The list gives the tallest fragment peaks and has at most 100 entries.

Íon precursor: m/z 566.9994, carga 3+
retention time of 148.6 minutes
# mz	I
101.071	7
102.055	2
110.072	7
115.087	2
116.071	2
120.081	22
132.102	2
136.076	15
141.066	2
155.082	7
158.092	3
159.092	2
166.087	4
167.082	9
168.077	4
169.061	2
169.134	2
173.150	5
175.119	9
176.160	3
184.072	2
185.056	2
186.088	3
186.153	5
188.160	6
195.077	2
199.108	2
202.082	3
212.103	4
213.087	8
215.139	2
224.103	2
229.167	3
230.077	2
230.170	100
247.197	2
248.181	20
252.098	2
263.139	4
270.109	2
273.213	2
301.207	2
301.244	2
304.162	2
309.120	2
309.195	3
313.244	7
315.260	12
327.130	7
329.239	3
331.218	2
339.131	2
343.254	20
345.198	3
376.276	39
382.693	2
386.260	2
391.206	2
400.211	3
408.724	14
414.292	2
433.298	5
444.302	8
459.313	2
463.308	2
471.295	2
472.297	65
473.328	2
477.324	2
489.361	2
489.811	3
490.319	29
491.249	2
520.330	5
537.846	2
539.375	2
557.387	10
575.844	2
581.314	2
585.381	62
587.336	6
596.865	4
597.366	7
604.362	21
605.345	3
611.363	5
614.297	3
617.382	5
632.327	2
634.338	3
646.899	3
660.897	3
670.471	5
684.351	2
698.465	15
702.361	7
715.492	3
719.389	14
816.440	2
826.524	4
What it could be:
* (tmt)-IELLQGPNDNK(tmt) (prob. 99%)
Formula: C69[13C]8H129N17[15N]2O23 | Calculated monoisotopic mass: 1697.9718 Da | Mass error: +2.7 ppm | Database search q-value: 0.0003 | Species: Emiliania huxleyi | Precursor neutral mass: 1697.976 Da
Peaks accounted for: 230.170 = whole tag; 472.297 = b2; 585.381 = b3; 376.276 = y1; 490.319 = y2; 343.254 = b1; 698.465 = b4; 719.389 = y4; 408.724 = y5^2; 315.260 = a1; 557.387 = a3; 444.302 = a2; 155.082 = int. GP; 101.071 = Q immonium; 702.361 = y4-NH3; 327.130 = int. PND; 587.336 = y3-H2O; 670.471 = a4; 212.103 = int. PN; 826.524 = b5; 605.345 = y3; 400.211 = y5-NH3^2; 158.092 = int. QG-CO; 186.088 = int. QG; 202.082 = int. ND-CO; 230.077 = int. ND; 816.440 = y5; 102.055 = E immonium

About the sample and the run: organism=Emiliania huxleyi. Quantitative TMT proteomics of whole-cell Emiliania huxleyi proteome over a 24 hour light/dark cycle, and comparing calcifying C-cells with non-calcifying N-cells. The design samples time points across the diel cycle. The peptides result from digestion with trypsin. Tandem mass spectra were obtained on Q Exactive HF by means of HCD fragmentation.